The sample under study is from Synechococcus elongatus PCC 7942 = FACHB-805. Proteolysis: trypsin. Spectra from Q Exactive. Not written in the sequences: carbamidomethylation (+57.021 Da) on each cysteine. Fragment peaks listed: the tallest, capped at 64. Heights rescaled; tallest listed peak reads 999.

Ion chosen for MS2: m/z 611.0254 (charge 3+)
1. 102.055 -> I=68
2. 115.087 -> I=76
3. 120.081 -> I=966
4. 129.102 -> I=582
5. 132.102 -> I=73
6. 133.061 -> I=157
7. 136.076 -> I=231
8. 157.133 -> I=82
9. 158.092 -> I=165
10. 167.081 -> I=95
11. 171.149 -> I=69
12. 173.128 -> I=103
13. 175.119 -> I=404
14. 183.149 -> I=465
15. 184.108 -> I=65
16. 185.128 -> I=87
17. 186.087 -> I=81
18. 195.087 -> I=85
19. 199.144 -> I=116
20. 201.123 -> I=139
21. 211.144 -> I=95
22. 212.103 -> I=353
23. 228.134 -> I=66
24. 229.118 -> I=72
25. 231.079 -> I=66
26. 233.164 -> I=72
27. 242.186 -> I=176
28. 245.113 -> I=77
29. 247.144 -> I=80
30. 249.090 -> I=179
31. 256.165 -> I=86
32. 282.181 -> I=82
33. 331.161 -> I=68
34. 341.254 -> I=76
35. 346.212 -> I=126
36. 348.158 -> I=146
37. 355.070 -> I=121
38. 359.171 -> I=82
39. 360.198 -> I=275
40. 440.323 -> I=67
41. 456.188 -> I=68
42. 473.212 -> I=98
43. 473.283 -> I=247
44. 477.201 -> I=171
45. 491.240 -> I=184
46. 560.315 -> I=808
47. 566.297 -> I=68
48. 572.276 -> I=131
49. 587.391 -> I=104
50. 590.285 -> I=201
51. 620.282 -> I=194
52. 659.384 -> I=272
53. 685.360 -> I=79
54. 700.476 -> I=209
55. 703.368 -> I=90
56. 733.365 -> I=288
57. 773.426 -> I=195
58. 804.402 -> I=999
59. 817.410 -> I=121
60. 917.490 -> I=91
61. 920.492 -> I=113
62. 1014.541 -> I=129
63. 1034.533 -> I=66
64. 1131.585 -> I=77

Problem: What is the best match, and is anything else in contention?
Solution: LKVVFLPNFNVSLGQR
Conf.: 99%

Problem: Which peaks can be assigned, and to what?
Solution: {"120.081": "imm(F)", "158.092": "y1-NH3+", "175.119": "y1+", "242.186": "b2+", "341.254": "b3+", "346.212": "VVF internal", "359.171": "PNF internal", "360.198": "y3+", "440.323": "b4+", "473.212": "PNFN internal", "473.283": "y4+", "560.315": "y5+", "566.297": "y10++", "587.391": "b5+", "659.384": "y6+", "700.476": "b6+", "773.426": "y7+", "920.492": "y8+", "1034.533": "y9+", "1131.585": "y10+"}
Probable co-eluting peptide: M(+15.99)TVELINPIAIEQGMR, 3+, precursor 610.99. Ions: b2+ 249.090, b3+ 348.158, b4+ 477.201, y4+ 491.240, b5+ 590.285, y5+ 620.282, b6+ 703.368, y6+ 733.365, y7+ 804.402, b7+ 817.410, y8+ 917.490, y9+ 1014.541